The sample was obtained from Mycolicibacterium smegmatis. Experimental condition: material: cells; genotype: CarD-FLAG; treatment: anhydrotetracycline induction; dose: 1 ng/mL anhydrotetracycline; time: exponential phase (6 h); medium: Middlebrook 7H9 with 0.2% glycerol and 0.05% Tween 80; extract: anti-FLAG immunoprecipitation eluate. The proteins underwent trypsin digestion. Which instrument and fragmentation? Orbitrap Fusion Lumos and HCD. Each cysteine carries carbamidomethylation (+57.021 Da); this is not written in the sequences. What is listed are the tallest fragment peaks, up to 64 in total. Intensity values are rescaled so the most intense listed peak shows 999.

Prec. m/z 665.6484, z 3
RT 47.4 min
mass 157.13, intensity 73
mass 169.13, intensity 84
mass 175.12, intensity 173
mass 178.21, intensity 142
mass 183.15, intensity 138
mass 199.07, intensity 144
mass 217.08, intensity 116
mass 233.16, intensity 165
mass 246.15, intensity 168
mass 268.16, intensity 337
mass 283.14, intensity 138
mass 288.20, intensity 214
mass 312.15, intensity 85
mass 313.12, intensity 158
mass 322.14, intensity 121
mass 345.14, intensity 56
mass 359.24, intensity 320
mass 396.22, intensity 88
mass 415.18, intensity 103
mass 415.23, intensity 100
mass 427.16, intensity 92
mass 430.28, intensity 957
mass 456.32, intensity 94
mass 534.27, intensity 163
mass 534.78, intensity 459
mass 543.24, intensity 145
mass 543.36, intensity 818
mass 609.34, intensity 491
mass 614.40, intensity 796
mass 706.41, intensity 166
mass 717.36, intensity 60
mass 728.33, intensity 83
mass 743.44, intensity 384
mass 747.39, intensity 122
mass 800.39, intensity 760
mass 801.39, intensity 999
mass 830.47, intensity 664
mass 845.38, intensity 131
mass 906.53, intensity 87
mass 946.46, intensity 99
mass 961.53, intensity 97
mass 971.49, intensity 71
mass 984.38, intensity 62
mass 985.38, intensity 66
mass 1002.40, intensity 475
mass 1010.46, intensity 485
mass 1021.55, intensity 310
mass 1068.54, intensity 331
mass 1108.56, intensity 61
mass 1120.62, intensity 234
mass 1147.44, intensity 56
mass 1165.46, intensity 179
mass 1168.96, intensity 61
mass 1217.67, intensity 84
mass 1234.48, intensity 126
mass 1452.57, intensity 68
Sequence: LGEDGATDQDYSEAIALAR
Confidence: almost certain, 99%
Could also be: n/a
Chemical formula: C83H131N23O34
Error: +0.2 ppm
Explained intensity: 45%
Peak annotations:
175.12,y1
199.07,internal TD-H2O
217.08,internal TD
246.15,y2
345.14,internal TDQ
359.24,y3
415.18,b4
430.28,y4
543.24,b6
543.36,y5
614.40,y6
743.44,y7
830.47,y8
984.38,b10-H2O
985.38,b10-H2O iso1
1002.40,b10
1108.56,y10
1147.44,b11-H2O
1165.46,b11
1234.48,b12-H2O
1452.57,b14
Likely interfering peptide: IPVDSIYSPVLK (2+, m/z 665.88): y4 456.32, y6 706.41, y8 906.53, y9 1021.55, y10 1120.62, y11 1217.67